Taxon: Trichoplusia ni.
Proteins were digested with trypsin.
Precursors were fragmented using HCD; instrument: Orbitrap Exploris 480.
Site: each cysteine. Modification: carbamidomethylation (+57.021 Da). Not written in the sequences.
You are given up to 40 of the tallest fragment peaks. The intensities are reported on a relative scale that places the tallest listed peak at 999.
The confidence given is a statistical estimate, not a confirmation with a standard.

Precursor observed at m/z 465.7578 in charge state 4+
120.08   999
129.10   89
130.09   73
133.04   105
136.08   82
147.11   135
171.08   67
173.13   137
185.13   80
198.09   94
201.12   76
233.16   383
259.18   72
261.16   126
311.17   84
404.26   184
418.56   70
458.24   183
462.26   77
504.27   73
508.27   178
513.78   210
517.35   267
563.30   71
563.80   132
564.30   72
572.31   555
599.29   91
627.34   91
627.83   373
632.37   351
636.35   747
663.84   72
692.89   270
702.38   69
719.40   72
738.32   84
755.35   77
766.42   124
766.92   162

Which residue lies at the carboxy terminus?
Lysine [K].

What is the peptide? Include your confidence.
{"QSLFLQGRNPSDLTRK": "99%"}

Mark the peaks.
* 120.08 = imm. F
* 129.10 = y1-H2O
* 130.09 = y1-NH3
* 147.11 = y1
* 173.13 = SL-CO internal
* 198.09 = b2-H2O
* 201.12 = SL internal
* 233.16 = LF-CO internal
* 259.18 = y4^2+
* 261.16 = LF internal
* 311.17 = b3-H2O
* 404.26 = y3
* 458.24 = b4-H2O
* 462.26 = y12^3+
* 513.78 = b9-H2O^2+
* 517.35 = y4
* 572.31 = y10^2+
* 627.34 = y11-H2O^2+
* 627.83 = y11-NH3^2+
* 632.37 = y5
* 636.35 = y11^2+
* 692.89 = y12^2+
* 702.38 = y6-NH3
* 719.40 = y6
* 766.42 = y13^2+
* 766.92 = y13^2+ isotope